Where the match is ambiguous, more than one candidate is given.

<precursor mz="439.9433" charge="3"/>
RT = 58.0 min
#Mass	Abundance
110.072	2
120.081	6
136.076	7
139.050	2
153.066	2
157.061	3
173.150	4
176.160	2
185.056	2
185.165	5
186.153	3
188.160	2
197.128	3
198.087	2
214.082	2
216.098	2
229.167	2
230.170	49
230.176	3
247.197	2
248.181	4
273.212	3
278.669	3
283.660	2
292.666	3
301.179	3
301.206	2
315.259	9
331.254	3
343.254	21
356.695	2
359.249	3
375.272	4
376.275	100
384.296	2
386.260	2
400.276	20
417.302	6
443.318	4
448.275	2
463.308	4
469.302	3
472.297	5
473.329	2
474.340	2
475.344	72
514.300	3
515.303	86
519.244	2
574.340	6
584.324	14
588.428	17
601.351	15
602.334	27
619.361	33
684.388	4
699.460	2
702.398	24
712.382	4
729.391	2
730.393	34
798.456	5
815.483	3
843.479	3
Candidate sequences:
1. [TMT6plex]-LGDSQLVK[TMT6plex] 99%
Modifications: a TMT 6/10/11-plex tag on the N-terminus and a TMT 6/10/11-plex tag on K8; Precursor mass error: +0.9 ppm; Explained intensity: 74%; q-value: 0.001; Protein: DNA damage-binding protein 1 (DDB1, Q16531); Residues: 328-335; Organism: Homo sapiens
Fragment annotation:
376.275,y1
475.344,y2
588.428,y3
343.254,b1
400.276,b2
515.303,b3
602.334,b4
730.393,b5
843.479,b6
359.249,y1-NH3
699.460,y4-NH3
584.324,b4-H2O
712.382,b5-H2O
315.259,a1
574.340,a4
702.398,a5
815.483,a6
198.087,int(SQ-H2O)
216.098,int(SQ)
230.170,tag ion

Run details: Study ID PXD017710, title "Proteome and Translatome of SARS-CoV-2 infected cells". The sample comes from Homo sapiens. Recorded for this sample: run type: fraction series; material: cells; fraction: 5. Protease used: trypsin. The instrument in this experiment was Q Exactive HF; ions were fragmented by HCD.